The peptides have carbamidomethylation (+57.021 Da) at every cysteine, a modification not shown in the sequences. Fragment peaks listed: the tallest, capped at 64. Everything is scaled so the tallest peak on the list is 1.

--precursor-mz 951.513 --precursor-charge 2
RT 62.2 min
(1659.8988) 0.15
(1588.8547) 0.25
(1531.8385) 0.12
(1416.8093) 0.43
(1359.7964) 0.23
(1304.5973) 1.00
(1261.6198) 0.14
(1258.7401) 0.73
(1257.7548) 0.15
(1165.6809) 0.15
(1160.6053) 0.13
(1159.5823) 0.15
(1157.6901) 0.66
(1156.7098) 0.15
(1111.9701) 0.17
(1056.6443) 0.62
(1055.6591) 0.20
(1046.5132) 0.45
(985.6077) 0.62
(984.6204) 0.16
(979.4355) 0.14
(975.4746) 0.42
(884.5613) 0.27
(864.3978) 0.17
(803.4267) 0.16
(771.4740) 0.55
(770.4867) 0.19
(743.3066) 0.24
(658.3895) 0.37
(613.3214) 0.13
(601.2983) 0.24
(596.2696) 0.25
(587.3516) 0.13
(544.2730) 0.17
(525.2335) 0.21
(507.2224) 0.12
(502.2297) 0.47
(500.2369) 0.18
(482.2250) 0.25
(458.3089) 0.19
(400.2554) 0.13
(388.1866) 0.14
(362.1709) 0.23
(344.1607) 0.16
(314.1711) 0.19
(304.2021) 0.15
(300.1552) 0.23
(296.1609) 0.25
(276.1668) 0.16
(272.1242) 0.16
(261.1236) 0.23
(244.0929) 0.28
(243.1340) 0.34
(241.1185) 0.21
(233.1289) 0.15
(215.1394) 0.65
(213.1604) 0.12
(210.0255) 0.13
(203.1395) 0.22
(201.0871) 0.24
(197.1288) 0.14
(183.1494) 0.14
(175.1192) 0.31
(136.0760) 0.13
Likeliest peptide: EIAGDGTTTATIIAQ[Deamidated]ALVR, probability 99%
Calculated mass: 1901.0106 Da | Intensity explained: 49% | Source protein: Chaperonin GroEL 2 (groEL2, P22034) | Taxon: Synechocystis sp. | Observed mass: 1901.011 Da | Order not fixed by the main ion series: E1-I2, A16-V18
Labelled peaks: 175.1192: y1 | 201.0871: AQ[Deamidated] internal | 213.1604: LV internal | 215.1394: a2 | 243.1340: b2 | 244.0929: AGD internal | 272.1242: AQ[Deamidated]A internal | 296.1609: b3-18 | 314.1711: b3 | 458.3089: y4 | 525.2335: b6-18 | 587.3516: y5 | 658.3895: y6 | 771.4740: y7 | 884.5613: y8 | 985.6077: y9 | 1056.6443: y10 | 1157.6901: y11 | 1258.7401: y12 | 1359.7964: y13 | 1416.8093: y14 | 1531.8385: y15 | 1588.8547: y16 | 1659.8988: y17

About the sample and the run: Derived from Synechocystis sp. PCC 6803 substr. GT-I. Digested with trypsin. Spectra were recorded on Q Exactive HF using HCD fragmentation.